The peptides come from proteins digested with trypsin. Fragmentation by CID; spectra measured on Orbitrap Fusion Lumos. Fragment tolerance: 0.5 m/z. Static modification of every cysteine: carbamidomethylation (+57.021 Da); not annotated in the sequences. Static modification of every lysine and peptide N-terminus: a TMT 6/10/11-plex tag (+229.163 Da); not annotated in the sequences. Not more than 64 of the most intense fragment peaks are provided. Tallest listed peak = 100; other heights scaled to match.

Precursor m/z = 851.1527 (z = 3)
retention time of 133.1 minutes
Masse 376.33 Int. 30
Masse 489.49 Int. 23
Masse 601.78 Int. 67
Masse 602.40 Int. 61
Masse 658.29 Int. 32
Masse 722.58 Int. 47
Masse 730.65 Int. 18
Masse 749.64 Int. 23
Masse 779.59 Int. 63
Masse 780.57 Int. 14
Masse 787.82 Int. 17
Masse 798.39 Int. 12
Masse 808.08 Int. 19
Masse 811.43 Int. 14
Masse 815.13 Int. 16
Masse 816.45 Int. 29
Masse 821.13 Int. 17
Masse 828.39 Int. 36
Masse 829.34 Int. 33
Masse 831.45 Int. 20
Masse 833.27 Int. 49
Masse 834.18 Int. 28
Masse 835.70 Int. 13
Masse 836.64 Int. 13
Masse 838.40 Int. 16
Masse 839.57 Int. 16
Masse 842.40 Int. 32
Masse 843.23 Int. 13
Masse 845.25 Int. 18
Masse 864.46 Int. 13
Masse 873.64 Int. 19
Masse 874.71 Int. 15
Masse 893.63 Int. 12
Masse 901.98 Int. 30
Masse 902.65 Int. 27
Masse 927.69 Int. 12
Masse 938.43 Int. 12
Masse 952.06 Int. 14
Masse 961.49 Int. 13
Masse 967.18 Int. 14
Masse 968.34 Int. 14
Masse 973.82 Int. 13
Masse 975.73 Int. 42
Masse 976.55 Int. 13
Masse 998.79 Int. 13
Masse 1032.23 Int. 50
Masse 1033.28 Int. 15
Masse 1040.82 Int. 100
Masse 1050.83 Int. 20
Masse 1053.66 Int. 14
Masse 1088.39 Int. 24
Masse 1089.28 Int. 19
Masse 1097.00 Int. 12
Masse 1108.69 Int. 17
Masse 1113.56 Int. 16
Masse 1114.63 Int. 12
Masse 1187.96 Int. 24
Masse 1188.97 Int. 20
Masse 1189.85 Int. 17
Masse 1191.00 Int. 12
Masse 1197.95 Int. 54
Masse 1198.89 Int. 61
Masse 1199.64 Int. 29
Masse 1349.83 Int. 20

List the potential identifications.
EEELKDIQNMNFLLK [secure, 99%]

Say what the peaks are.
b6++ at 601.78 | b9++ at 779.59 | y3 at 602.40 | b13++ at 1032.23 | b8++ at 722.58 | b12++ at 975.73 | b7++ at 658.29 | b11++ at 901.98 | y1 at 376.33 | y2 at 489.49 | y4 at 749.64 | y9 at 1349.83 | b4 at 730.65 | y7 at 1108.69 | y12++ at 968.34

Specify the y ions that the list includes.
y1, y2, y3, y4, y7, y9 and y12.

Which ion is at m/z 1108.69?
Peak at m/z 1108.69, assigned y7: the last 7 residues (NMNFLLK), charge 1+.